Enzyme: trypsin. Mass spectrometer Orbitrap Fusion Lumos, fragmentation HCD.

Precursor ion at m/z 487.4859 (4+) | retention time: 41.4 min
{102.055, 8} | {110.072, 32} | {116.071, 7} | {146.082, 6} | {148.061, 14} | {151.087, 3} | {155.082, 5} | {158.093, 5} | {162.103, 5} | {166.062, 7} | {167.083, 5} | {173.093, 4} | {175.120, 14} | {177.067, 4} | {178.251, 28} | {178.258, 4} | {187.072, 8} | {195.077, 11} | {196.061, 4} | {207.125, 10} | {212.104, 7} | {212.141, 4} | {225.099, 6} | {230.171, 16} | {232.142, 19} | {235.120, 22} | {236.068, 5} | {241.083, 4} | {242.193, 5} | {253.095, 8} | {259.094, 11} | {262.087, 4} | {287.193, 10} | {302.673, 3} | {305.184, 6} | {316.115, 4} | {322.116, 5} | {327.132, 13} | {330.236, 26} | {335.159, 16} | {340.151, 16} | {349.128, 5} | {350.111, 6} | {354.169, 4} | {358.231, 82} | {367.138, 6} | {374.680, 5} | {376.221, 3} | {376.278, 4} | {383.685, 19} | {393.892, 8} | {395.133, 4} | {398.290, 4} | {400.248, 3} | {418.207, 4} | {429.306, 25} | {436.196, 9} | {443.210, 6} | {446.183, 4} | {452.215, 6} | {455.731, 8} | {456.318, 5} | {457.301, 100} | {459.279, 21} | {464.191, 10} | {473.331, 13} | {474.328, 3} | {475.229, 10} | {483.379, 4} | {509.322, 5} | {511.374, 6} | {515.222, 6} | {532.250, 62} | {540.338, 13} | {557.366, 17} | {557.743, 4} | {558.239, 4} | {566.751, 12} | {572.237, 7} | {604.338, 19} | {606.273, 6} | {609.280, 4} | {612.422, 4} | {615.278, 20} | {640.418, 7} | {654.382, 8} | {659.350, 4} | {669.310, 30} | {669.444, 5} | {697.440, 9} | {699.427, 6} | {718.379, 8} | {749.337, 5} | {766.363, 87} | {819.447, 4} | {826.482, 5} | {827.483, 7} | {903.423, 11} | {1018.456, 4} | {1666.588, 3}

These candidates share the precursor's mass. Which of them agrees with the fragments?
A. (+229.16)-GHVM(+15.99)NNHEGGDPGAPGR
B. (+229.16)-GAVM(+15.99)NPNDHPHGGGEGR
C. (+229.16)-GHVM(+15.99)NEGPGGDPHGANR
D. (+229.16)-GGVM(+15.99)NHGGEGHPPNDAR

Chosen: B ((+229.16)-GAVM(+15.99)NPNDHPHGGGEGR). Matched b and y fragment ions: 3 for A, 20 for B, 4 for C and 3 for D.

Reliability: almost certain, 99%
Annotation: 175.120 (y1); 232.142 (y2); 418.207 (y4); 475.229 (y5); 532.250 (y6); 669.310 (y7); 335.159 (y7(2+)); 766.363 (y8); 383.685 (y8(2+)); 903.423 (y9); 452.215 (y9(2+)); 1018.456 (y10); 340.151 (y10(3+)); 566.751 (y11(2+)); 615.278 (y12(2+)); 287.193 (b1); 358.231 (b2); 457.301 (b3); 604.338 (b4); 718.379 (b5); 158.093 (y1-NH3); 515.222 (y6-NH3); 749.337 (y8-NH3); 374.680 (y8-H2O(2+)); 443.210 (y9-H2O(2+)); 557.743 (y11-H2O(2+)); 558.239 (y11-NH3(2+)); 606.273 (y12-H2O(2+)); 540.338 (b4-CH4SO); 654.382 (b5-CH4SO); 330.236 (a2); 429.306 (a3); 187.072 (internal GE); 207.125 (internal HP-CO); 212.104 (internal NP); 225.099 (internal DH-CO); 235.120 (internal HP); 253.095 (internal DH); 262.087 (internal M(+15.99)N); 327.132 (internal PND); 367.138 (internal NDH); 464.191 (internal PNDH); 102.055 (Imm-E); 110.072 (Imm-H); 230.171 (cleaved tag)